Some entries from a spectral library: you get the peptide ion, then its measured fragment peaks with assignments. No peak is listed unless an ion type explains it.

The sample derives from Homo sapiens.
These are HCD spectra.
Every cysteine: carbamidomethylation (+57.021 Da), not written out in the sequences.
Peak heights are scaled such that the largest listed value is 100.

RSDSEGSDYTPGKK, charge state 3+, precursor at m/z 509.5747
• 186.123(10) [int. GK]
• 187.071(3) [int. EG]
• 215.143(11) [y4++]
• 237.124(7) [int. YT-CO]
• 265.118(6) [int. YT]
• 275.208(8) [y2]
• 279.119(6) [b5-H2O++]
• 283.176(27) [int. PGK]
• 288.124(3) [b5++]
• 316.635(3) [b6++]
• 332.228(9) [y3]
• 338.194(6) [y6-H2O++]
• 347.199(3) [y6++]
• 359.167(23) [b3]
• 384.225(3) [int. TPGK]
• 408.659(6) [b8-H2O++]
• 411.272(6) [y4-H2O]
• 428.187(13) [b4-H2O]
• 429.281(100) [y4]
• 446.197(34) [b4]
• 448.233(5) [y8++]
• 476.741(8) [y9++]
• 503.564(16) [p-H2O+++]
• 530.329(40) [y5]
• 540.712(7) [b10-H2O++]
• 547.247(9) [a5]
• 549.719(8) [b10++]
• 575.242(41) [b5]
• 614.247(3) [b6-H2O]
• 632.262(47) [b6]
• 675.382(7) [y6-H2O]
• 693.390(30) [y6]
• 701.285(9) [b7-H2O]
• 719.289(17) [b7]
• 808.417(27) [y7]
• 816.308(15) [b8-H2O]
• 834.322(89) [b8]
• 895.448(9) [y8]
• 952.471(12) [y9]
• 997.385(20) [b9]
• 1098.427(5) [b10]
Posterior probability: 99%

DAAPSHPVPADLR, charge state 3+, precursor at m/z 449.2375
• 110.072(69) [imm(H)]
• 112.088(6) [imm(R-NH3)]
• 141.103(6) [int. AP-CO]
• 159.078(100) [a2]
• 169.098(5) [int. AP]
• 169.135(10) [int. PV-CO]
• 175.120(23) [y1]
• 187.073(92) [b2]
• 197.130(16) [int. PV]
• 202.120(5) [y3++]
• 225.100(11) [int. SH]
• 235.121(5) [int. HP]
• 258.110(7) [b3]
• 284.126(10) [int. PAD]
• 286.166(10) [y5++]
• 288.205(95) [y2]
• 304.142(16) [int. PSH-H2O]
• 322.152(11) [int. PSH]
• 393.189(8) [int. APSH]
• 452.758(9) [y8++]
• 518.280(8) [int. PSHPV]
• 544.801(9) [y10++]
• 571.324(26) [y5]
• 580.321(5) [y11++]
• 767.447(65) [y7]
Posterior probability: 99%

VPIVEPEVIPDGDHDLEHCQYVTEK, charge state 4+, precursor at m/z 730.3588
• 102.056(7) [imm(E)]
• 110.072(15) [imm(H)]
• 129.103(16) [y1-H2O]
• 130.087(8) [y1-NH3]
• 136.076(10) [imm(Y)]
• 147.114(13) [y1]
• 169.135(9) [a2]
• 197.130(20) [b2]
• 310.215(18) [b3]
• 326.173(23) [int. VEP]
• 377.205(16) [y3]
• 385.136(6) [int. PDGD]
• 439.259(28) [int. PIVE]
• 538.326(25) [b5]
• 648.283(39) [y16+++]
• 648.618(52) [y16+++ isotope]
• 665.357(7) [int. PIVEPE]
• 764.424(38) [b7]
• 779.856(13) [y12++]
• 863.493(31) [b8]
• 865.880(13) [y14++]
• 923.397(8) [y15++]
• 927.438(6) [y7]
• 962.914(11) [y16-H2O++]
• 971.921(72) [y16++]
• 972.423(100) [y16++ isotope]
• 1064.486(6) [y8]
Posterior probability: 99%

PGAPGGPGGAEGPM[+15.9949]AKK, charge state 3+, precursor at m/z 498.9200
• 127.086(9) [a2]
• 129.102(13) [y1-H2O]
• 147.112(9) [y1]
• 155.081(59) [b2]
• 198.123(4) [a3]
• 212.102(10) [int. PGG]
• 226.118(44) [b3]
• 292.180(4) [y6-CH4SO++]
• 324.179(11) [y6++]
• 346.244(4) [y3]
• 366.176(5) [int. PGGPG]
• 379.695(5) [y7-H2O++]
• 380.195(7) [b5]
• 409.216(18) [a6]
• 419.201(4) [b6-H2O]
• 423.876(9) [y14+++]
• 437.212(60) [b6]
• 477.580(8) [p-CH4SO+++]
• 481.246(20) [y10++]
• 529.767(24) [y11++]
• 554.788(5) [y13-CH4SO++]
• 558.274(12) [y12++]
• 573.278(4) [b8-H2O]
• 583.354(14) [y6-CH4SO]
• 586.787(9) [y13++]
• 590.330(13) [y5]
• 603.316(39) [y14-CH4SO++]
• 626.308(5) [y14-H2O++]
• 630.298(8) [b9-H2O]
• 635.314(100) [y14++]
• 638.833(4) [y15-CH4SO++]
• 647.352(37) [y6]
• 648.300(25) [b9]
• 670.827(5) [y15++]
• 699.346(24) [y16++]
• 719.343(13) [b10]
• 758.375(10) [y7-H2O]
• 776.393(21) [y7]
• 847.422(4) [y8]
• 904.447(10) [y9]
• 961.475(21) [y10]
Posterior probability: 90%

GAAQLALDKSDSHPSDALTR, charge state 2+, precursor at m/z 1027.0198
• 101.071(4) [a2]
• 175.119(27) [y1]
• 200.103(36) [b3]
• 242.149(5) [int. QL]
• 271.140(5) [int. AAQ]
• 276.167(9) [y2]
• 313.187(14) [int. AQL]
• 328.161(36) [b4]
• 384.224(9) [int. AAQL]
• 389.251(4) [y3]
• 413.251(8) [a5]
• 424.220(26) [b5-NH3]
• 441.246(24) [b5]
• 460.288(81) [y4]
• 484.286(5) [a6]
• 495.257(10) [b6-NH3]
• 512.283(34) [b6]
• 575.316(4) [y5]
• 625.366(14) [b7]
• 657.327(4) [y12++]
• 662.348(4) [y6]
• 740.395(15) [b8]
• 759.399(100) [y7]
• 771.381(10) [y14++]
• 797.889(4) [y15-H2O++]
• 806.902(20) [y15++]
• 863.440(22) [y16++]
• 896.461(17) [y8]
• 927.472(5) [y17++]
• 962.990(11) [y18++]
• 963.489(14) [y18++ isotope]
• 983.490(57) [y9]
• 1018.014(31) [p-H2O++]
• 1018.514(44) [p-NH3++]
• 1070.550(24) [b11]
• 1098.519(21) [y10]
• 1157.586(4) [b12]
• 1185.549(60) [y11]
• 1266.645(4) [a13]
• 1277.620(3) [b13-NH3]
• 1294.637(41) [b13]
• 1313.646(41) [y12]
• 1428.674(49) [y13]
• 1541.756(32) [y14]
• 1593.747(18) [b16]
• 1612.791(31) [y15]
• 1725.883(5) [y16]
Posterior probability: 99%